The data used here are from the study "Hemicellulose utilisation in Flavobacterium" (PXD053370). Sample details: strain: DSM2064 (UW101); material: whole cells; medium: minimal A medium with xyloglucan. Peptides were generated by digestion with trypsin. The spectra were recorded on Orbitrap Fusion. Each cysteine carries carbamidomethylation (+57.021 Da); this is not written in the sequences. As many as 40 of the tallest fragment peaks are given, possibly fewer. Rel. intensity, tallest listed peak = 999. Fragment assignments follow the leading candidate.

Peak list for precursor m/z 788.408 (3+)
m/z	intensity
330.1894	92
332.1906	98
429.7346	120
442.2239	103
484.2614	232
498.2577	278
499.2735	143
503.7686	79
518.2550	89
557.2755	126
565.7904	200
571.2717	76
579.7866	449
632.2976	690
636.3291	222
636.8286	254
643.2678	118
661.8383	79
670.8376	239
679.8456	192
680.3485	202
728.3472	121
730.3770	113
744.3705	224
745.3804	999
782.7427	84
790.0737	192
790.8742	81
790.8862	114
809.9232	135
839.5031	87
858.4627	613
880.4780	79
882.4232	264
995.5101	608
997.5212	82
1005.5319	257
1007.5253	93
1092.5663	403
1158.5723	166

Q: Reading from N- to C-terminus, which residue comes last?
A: The residue is lysine (K).

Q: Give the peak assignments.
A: 332.1906 (y3 +ANK); 518.2550 (y5 +DA); 632.2976 (y6 +N); 745.3804 (y7 +L); 858.4627 (y8 +I); 429.7346 (y8^2); 1005.5319 (y9 +F); 1092.5663 (y10 +S); 499.2735 (b4); 882.4232 (b8); 995.5101 (b9 +L); 498.2577 (b9^2); 1158.5723 (b10 +Y); 579.7866 (b10^2); 636.3291 (b11^2 +L); 679.8456 (b12^2 +S); 809.9232 (b14^2 +FI); 728.3472 (y7-NH3); 571.2717 (b10-NH3^2); 670.8376 (b12-H2O^2); 744.3705 (b13-H2O^2); 1007.5253 (b18-H2O^2); 782.7427 (precursor-NH3^3); 636.8286 (b11^2 iso1); 680.3485 (b12^2 iso1)

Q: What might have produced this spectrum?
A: GVWRPGDNLYLSFILNDAANK
P(correct): 0.99